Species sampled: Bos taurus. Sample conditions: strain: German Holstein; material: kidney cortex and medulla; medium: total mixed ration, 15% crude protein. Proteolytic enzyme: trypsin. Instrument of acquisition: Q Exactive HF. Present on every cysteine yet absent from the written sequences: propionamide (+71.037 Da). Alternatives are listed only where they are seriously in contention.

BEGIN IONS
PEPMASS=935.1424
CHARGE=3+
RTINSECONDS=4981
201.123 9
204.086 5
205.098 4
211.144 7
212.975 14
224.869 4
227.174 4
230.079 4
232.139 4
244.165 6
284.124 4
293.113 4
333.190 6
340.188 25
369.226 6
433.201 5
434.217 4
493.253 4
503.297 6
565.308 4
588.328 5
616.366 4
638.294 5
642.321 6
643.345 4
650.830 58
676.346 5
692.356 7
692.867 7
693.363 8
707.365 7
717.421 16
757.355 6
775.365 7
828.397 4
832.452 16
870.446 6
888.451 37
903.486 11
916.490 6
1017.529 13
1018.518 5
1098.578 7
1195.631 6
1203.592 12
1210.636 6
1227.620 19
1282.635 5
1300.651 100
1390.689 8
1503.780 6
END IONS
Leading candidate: SN[Deamidated]LVGM[Oxidation]GVIPLEYLPGENADTLGLTGR, fairly high, 90%
Calculated monoisotopic mass: 2802.4110 Da | Error: -2.0 ppm | Neutral mass: 2802.405 Da | Residues whose order the peaks leave open: S1-V8, P10-L11, G16-E17, G23-L24, G26-R27
Labelled peaks:
* 1300.651 = y13
* 650.830 = y13++
* 888.451 = b9
* 340.188 = internal-PLE
* 1227.620 = b12
* 717.421 = y7
* 832.452 = y8
* 1017.529 = y10
* 1203.592 = y12
* 903.486 = y9
* 1390.689 = b13
* 1098.578 = b11
* 707.365 = y14++
* 775.365 = b8
* 211.144 = internal-IP
* 870.446 = b9-H2O
* 503.297 = y5
* 757.355 = b8-H2O
* 642.321 = y13-NH3++
* 333.190 = y3
* 1503.780 = b14
* 1282.635 = y13-H2O
* 284.124 = internal-PGE
* 232.139 = y2
* 616.366 = y6
* 293.113 = internal-EY